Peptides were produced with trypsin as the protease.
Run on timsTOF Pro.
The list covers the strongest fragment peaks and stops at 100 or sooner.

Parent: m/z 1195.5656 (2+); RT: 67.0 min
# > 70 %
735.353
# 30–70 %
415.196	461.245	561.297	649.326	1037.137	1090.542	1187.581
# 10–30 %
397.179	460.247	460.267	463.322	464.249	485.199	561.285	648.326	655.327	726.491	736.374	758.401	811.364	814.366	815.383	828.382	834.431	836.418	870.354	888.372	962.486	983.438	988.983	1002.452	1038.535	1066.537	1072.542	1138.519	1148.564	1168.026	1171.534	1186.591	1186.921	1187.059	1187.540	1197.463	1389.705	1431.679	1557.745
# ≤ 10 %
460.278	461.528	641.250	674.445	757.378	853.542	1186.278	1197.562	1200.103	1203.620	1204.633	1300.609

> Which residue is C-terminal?
R = arginine.

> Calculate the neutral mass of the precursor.
Multiplying (m/z − 1.00728) by 2 gives a neutral mass of 2389.117 Da.

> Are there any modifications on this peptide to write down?
No, none.

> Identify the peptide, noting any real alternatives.
EWVEDTQLWIQQVSSTPSTR, 99%

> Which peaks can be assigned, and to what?
397.179: b(3)-H2O; 415.196: b(3); 460.247: y(4); 561.297: y(5); 641.250: b(5)-H2O; 648.326: y(6); 735.353: y(7); 834.431: y(8); 870.354: b(7)-H2O; 888.372: b(7); 962.486: y(9); 983.438: b(8)-H2O; 1072.542: y(10)-H2O; 1090.542: y(10); 1186.591: precursor-H2O^2+; 1187.059: precursor-NH3^2+; 1187.540: b(9); 1203.620: y(11); 1204.633: y(11) 13C; 1300.609: b(10); 1389.705: y(12)

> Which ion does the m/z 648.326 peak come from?
Identity of m/z 648.326: y(6) - the last 6 residues (STPSTR), charge 1+.

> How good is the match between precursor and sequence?
The computed m/z is 1195.5848; the error is therefore -16.0 ppm.

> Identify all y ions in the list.
y4, y5, y6, y7, y8, y9, y10, y11 and y12.